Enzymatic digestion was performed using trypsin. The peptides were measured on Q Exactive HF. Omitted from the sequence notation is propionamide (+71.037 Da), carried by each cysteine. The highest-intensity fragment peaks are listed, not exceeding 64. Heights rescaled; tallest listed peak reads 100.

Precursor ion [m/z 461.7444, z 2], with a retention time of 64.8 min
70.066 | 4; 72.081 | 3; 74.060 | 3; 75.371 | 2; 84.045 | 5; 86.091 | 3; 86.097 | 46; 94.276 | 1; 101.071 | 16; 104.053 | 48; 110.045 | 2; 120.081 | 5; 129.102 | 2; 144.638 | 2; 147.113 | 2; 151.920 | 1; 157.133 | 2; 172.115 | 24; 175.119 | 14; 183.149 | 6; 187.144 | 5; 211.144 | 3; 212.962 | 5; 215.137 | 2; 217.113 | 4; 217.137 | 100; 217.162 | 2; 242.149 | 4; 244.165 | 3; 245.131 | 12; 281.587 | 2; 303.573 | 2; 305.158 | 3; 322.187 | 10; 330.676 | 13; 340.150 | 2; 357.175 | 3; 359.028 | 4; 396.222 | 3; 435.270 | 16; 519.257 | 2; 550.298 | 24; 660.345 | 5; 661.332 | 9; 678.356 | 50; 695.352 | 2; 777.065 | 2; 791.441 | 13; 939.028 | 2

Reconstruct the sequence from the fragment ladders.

With m/z 461.7444 and charge 2+, the precursor has a neutral mass of 921.474 Da.

The y-ion series, read from the C-terminus, with a start of 19.018 (water plus a proton):
y1 175.119: +156.101 = R
y2 322.187: +147.068 = F
y3 435.270: +113.083 = L/I
y4 550.298: +115.028 = D
y5 678.356: +128.058 = Q
y6 791.441: +113.085 = L/I
MH+ minus the last y ion: 131.04 = M

Peptide match MLQDLFR; calc. mass 921.474 Da. Caveat: nothing in these steps tells L from I.

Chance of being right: 0.99
Peak assignments:
m/z 84.045: imm(Q-NH3)
m/z 86.097: imm(L/I)
m/z 101.071: imm(Q)
m/z 104.053: imm(M)
m/z 120.081: imm(F)
m/z 175.119: y1
m/z 217.137: a2
m/z 242.149: int LQ
m/z 245.131: b2
m/z 305.158: y2-NH3
m/z 322.187: y2
m/z 330.676: y5-H2O++
m/z 357.175: int LQD
m/z 396.222: y6++
m/z 435.270: y3
m/z 550.298: y4
m/z 660.345: y5-H2O
m/z 661.332: y5-NH3
m/z 678.356: y5
m/z 791.441: y6